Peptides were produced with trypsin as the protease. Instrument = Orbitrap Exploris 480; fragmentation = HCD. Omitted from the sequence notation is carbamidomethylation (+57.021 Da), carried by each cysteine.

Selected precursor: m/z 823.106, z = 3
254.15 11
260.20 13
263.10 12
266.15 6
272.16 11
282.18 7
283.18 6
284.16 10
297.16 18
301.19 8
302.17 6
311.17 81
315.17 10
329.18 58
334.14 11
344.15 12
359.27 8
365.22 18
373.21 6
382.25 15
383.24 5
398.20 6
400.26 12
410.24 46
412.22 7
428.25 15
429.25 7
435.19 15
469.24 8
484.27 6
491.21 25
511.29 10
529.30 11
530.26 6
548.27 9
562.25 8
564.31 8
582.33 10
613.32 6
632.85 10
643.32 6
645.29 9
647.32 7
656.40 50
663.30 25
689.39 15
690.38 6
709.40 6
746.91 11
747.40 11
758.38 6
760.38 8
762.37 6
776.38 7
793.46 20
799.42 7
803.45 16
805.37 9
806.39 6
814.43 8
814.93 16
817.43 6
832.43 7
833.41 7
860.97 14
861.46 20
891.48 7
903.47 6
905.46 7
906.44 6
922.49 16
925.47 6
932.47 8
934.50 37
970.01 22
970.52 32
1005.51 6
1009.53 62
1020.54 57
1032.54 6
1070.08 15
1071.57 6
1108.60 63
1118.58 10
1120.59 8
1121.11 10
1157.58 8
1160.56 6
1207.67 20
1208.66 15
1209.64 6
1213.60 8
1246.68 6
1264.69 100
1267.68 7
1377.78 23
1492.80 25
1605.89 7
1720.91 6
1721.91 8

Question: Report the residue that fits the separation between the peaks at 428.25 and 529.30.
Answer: The spacing comes out at 101.05. That corresponds to threonine (T), residue mass 101.05.

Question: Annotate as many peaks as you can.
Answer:
260.20 y2
263.10 int(FD)
301.19 a4
302.17 int(TVT)
311.17 b4-H2O
329.18 b4
334.14 int(AFD)
344.15 int(DLD)
359.27 y3
410.24 b5-H2O
428.25 b5
435.19 int(TAFD)
491.21 int(FDLD)
511.29 b6-H2O
529.30 b6
582.33 b7-H2O
632.85 y12^2
656.40 y6
689.39 y13^2
746.91 y14^2
747.40 b8
793.46 y7
803.45 y15^2
817.43 prec-NH3^3
860.97 y16^2
861.46 y16^2 isotope
905.46 y8-NH3
922.49 y8
934.50 y17^2
970.01 y18^2
970.52 y18^2 isotope
1009.53 y9
1020.54 y19^2
1070.08 y20^2
1108.60 y10
1120.59 y21^2
1207.67 y11
1246.68 y12-H2O
1264.69 y12
1377.78 y13
1492.80 y14
1605.89 y15
1720.91 y16
1721.91 y16 isotope

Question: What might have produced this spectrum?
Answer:
- GGITVTAFDLDIGVVSEHPAEVIK, probability 0.99

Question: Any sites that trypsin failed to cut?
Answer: None.